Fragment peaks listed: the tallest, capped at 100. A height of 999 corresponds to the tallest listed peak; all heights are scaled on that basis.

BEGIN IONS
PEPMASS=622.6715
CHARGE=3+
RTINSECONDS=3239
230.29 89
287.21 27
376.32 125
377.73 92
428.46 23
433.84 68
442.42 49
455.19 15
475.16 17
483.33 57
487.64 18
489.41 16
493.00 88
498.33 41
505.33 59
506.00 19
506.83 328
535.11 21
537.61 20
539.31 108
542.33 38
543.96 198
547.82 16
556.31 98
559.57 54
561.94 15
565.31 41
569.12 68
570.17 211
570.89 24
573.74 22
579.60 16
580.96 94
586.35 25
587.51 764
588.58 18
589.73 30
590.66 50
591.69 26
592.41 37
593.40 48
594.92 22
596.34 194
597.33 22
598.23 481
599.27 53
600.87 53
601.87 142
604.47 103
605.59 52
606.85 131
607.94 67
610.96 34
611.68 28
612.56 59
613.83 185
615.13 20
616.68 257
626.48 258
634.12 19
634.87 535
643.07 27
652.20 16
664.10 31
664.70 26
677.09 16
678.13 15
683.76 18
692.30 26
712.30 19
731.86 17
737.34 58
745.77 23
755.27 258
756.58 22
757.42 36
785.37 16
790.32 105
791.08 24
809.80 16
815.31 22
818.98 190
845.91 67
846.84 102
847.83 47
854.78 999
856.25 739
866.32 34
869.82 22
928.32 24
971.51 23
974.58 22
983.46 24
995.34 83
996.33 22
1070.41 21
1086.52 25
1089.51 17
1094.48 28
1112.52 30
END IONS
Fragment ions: 376.32: y1 +K(tmt) | 539.31: y2 +Y | 626.48: y3 +S | 755.27: y4 +E | 854.78: y5 +V | 983.46: y6 +E | 1112.52: y7 +E | 634.87: y8²⁺ +R | 790.32: y11²⁺ +PVD | 287.21: b1 +(tmt)-G | 483.33: b3 +PV | 598.23: b4 +D | 377.73: b5²⁺ +R | 442.42: b6²⁺ +E | 506.83: b7²⁺ +E | 556.31: b8²⁺ +V | 616.68: precursor-H2O³⁺ | 599.27: b4 isotope
Likeliest peptide: (tmt)-GPVDREEVESYK(tmt)
Reliability: high
Other candidates: none close
Modifications: a TMT 6/10/11-plex tag on the N-terminus and a TMT 6/10/11-plex tag on K12 | Formula: C76[13C]8H134N18[15N]2O27 | Theoretical neutral mass: 1864.9936 Da | Mass error: -0.5 ppm | Matched intensity: 42% | Bond coverage: 10 of 11 | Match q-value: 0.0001 | Protein match: Cadherin EGF LAG seven-pass G-type receptor 2 (Celsr2, Q9R0M0) | Location: 353-364 | Neutral mass: 1864.993 Da

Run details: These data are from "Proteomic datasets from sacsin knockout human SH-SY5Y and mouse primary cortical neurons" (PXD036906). The sample is from Mus musculus. Proteolysis was carried out with trypsin. Precursors were fragmented using CID. Low-resolution MS/MS; allow 0.5 m/z on fragment masses.